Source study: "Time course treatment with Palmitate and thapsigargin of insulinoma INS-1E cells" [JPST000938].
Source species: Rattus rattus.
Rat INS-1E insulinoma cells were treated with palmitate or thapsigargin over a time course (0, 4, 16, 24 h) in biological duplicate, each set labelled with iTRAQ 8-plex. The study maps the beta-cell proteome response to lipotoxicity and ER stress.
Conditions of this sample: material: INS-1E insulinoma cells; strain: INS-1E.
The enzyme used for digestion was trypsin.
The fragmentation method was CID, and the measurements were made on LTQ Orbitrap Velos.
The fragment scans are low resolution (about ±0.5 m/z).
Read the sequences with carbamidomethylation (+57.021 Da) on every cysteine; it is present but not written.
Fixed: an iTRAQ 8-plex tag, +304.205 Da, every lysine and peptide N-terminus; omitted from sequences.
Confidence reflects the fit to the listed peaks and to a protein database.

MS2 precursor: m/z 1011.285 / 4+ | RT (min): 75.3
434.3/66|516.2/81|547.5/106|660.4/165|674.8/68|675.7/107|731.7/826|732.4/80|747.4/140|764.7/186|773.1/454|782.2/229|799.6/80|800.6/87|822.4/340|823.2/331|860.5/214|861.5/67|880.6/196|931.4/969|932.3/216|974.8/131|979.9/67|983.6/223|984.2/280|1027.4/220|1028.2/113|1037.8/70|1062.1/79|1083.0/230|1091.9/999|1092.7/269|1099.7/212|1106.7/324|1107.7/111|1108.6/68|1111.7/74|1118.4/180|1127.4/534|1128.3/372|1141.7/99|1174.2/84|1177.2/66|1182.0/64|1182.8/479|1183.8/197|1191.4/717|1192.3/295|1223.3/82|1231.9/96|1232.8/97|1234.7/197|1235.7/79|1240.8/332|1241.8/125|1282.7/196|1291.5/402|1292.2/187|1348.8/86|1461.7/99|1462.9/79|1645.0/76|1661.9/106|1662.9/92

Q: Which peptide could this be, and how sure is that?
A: ELGEM[Oxidation]LLQNLTVQAESPFGVGALTHLLLSGSPEDR (99%)

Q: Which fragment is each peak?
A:
516.2 y4
660.4 y6
747.4 y7
860.5 y8
983.6 y19 2+
1027.4 y20 2+
1091.9 y21 2+
1127.4 y22 2+
1191.4 y23 2+
1240.8 y24 2+
1291.5 y25 2+
979.9 y28 3+
434.3 b1
547.5 b2
880.6 b5
1106.7 b7
1234.7 b8
1348.8 b9
1461.7 b10
731.7 b10 2+
1661.9 b12
974.8 y19-H2O 2+
1118.4 y22-H2O 2+
1231.9 y24-H2O 2+
1645.0 b12-NH3
1107.7 b7 13C
1235.7 b8 13C
1462.9 b10 13C
1662.9 b12 13C

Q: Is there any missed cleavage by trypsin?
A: Missed cleavages: none.